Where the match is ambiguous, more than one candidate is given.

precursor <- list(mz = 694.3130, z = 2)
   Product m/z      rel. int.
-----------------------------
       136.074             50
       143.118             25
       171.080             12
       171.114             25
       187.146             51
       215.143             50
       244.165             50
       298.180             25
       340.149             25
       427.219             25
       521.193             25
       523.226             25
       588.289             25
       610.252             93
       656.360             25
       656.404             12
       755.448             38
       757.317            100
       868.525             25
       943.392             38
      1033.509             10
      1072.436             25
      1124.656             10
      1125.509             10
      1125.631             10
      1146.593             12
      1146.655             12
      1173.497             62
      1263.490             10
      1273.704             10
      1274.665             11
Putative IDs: {"TLTEWFSSC(cam)EK": 0.99}
PTMs: carbamidomethylation on C9 | Chemical formula: C61H90N14O21S | Error: -0.8 ppm | Bonds covered: 6 of 10 | Neutral mass: 1386.611 Da
Fragment ions: 523.226: y4, 610.252: y5, 757.317: y6, 943.392: y7, 1072.436: y8, 1173.497: y9, 298.180: b3-H2O, 427.219: b4-H2O, 187.146: a2

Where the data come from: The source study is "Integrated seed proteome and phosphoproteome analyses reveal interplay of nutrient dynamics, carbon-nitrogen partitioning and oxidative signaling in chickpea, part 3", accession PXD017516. The origin of the sample is Cicer arietinum. Protein cleavage by trypsin. Analysis was carried out on TripleTOF 6600.